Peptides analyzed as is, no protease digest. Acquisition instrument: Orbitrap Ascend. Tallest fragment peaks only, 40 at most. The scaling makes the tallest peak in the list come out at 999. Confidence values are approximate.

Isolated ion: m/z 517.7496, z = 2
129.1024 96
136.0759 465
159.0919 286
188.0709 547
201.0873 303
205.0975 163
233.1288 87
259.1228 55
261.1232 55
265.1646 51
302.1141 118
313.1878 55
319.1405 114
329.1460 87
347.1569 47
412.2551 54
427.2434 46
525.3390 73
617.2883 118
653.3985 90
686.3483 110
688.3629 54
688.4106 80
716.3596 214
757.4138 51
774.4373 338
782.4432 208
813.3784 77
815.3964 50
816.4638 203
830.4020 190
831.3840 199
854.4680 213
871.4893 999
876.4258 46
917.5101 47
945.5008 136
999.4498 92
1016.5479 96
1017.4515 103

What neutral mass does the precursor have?
Take the m/z, subtract 1.00728, multiply what remains by 2, and you get 1033.485 Da.

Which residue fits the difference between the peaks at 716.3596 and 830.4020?
The gap comes to 114.0424. The residue that fits is asparagine (N), residue mass 114.0429.

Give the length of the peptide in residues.
Length: 9 residues.

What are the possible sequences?
GTTKNDVNW (prob. 0.99)

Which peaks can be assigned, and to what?
m/z 205.0975: y(1)
m/z 319.1405: y(2)
m/z 876.4258: y(7)
m/z 617.2883: b(6)
m/z 716.3596: b(7)
m/z 830.4020: b(8)
m/z 302.1141: y(2)-NH3
m/z 813.3784: b(8)-NH3
m/z 688.3629: a(7)
m/z 329.1460: NDV internal
m/z 159.0919: immonium W
Probable second peptide in the scan: YPSKVIQEA, charge 2, m/z 517.78; its peaks: b(2) 261.1232, y(3) 347.1569, y(7) 774.4373, b(7) 816.4638, y(8) 871.4893, b(8) 945.5008